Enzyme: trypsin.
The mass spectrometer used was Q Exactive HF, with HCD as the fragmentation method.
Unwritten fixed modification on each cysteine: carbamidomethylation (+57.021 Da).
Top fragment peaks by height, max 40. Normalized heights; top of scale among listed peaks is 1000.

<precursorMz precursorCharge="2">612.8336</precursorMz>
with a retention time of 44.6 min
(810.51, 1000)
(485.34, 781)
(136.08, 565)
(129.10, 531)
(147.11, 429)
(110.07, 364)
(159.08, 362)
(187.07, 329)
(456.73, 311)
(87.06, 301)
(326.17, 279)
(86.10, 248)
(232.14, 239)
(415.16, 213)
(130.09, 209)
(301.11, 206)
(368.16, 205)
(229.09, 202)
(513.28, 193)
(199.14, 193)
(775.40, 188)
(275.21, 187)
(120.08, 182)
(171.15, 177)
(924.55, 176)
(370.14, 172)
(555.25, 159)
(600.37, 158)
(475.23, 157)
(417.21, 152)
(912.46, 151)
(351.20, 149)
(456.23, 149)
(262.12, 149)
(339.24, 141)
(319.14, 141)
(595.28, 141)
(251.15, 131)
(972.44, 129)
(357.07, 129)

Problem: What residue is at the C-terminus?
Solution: Lysine [K].

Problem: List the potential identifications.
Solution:
- DANNPLDPIKK (0.99)

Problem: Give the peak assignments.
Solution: 86.10 is Imm-L/I, 87.06 is Imm-N, 129.10 is y1-H2O, 130.09 is y1-NH3, 147.11 is y1, 159.08 is a2, 187.07 is b2, 229.09 is internal NN, 275.21 is y2, 301.11 is b3, 326.17 is internal PLD, 339.24 is internal PIK, 415.16 is b4, 485.34 is y4, 600.37 is y5, 810.51 is y7, 924.55 is y8

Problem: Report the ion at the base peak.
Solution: Ion: y7. m/z: 810.51. Corresponds to the last 7 residues (PLDPIKK), charge 1+.